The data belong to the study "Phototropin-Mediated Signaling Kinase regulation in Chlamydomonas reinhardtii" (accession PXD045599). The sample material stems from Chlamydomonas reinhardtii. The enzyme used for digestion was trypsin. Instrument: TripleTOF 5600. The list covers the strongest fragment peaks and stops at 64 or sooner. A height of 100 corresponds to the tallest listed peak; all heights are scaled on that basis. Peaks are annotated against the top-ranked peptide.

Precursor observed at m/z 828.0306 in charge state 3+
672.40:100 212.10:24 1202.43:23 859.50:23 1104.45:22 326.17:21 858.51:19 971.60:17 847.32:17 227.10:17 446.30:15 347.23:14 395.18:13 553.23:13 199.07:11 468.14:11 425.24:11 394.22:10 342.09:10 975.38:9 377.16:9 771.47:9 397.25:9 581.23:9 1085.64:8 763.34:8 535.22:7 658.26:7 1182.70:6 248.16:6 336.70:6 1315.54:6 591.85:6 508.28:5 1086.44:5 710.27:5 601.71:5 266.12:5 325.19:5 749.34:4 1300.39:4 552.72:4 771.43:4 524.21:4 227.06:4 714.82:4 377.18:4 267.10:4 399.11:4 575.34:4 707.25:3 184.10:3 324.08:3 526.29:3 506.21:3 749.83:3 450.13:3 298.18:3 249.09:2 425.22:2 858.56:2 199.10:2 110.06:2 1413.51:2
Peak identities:
* 248.16 = y2
* 347.23 = y3
* 446.30 = y4
* 575.34 = y5
* 672.40 = y6
* 336.70 = y6^2+
* 771.47 = y7
* 858.51 = y8
* 971.60 = y9
* 1085.64 = y10
* 1182.70 = y11
* 591.85 = y11^2+
* 1300.39 = b10
* 342.09 = b3-H3PO4
* 399.11 = b4-H3PO4
* 1202.43 = b10-H3PO4
* 601.71 = b10-H3PO4^2+
* 1413.51 = b12-H3PO4
* 707.25 = b12-H3PO4^2+
* 397.25 = internal LSVP
* 524.21 = internal EHQE
Assignment: (+42.01)-S(+79.97)DDGS(+79.97)IEHQEPNLSVPEVVTK (confidence 0.99)
PTMs: acetylation on the N-terminus, phosphorylation on S1 and phosphorylation on S5; Calculated mass: 2481.0350 Da; Matched intensity: 45%; Backbone bonds with an ion: 10 of 20; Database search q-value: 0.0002; Protein match: Peptidase M24 domain-containing protein (CHLRE_13g604650v5, A8JAW4); Species: Chlamydomonas reinhardtii; Observed mass: 2481.070 Da; Residues the ladder does not order: S1-E10, T20-K21